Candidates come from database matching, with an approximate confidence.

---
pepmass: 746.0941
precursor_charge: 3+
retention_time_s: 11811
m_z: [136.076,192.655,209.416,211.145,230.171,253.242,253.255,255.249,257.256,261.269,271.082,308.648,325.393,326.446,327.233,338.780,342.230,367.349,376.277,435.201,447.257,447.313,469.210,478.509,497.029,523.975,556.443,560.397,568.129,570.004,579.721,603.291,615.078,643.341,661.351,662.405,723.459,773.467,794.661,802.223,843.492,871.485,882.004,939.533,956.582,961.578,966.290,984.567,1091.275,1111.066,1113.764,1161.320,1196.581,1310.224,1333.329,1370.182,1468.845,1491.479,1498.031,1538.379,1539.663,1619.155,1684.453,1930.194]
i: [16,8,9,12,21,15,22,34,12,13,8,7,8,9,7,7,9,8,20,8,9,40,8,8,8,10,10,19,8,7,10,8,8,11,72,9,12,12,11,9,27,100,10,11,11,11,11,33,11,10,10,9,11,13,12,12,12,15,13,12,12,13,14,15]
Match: [+229.1629]-WGSTPLLLEASEYLAK[+229.1629] [99%]
Intensity explained: 41% | Cleavages seen: 8 of 15 | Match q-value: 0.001 | Taxon: Mytilus galloprovincialis | Stretches of unproven order: W1-T4, P5-L6, L8-A10, S11-E12
Ion assignments:
- 376.277: y1
- 447.313: y2
- 560.397: y3
- 723.459: y4
- 939.533: y6
- 661.351: b4
- 871.485: b6
- 984.567: b7
- 643.341: b4-H2O
- 843.492: a6
- 956.582: a7
- 136.076: imm. Y
- 230.171: intact tag

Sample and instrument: Species: Mytilus galloprovincialis. The sample: material: oocytes; multiplexed conditions: seawater control, DMSO 1.5 M, ethylene glycol 1.5 M, each cryoprotectant with flash freezing or monitored slow freezing; fraction: 7. Digestion protease: trypsin. Mass spectrometer: LTQ Orbitrap Elite.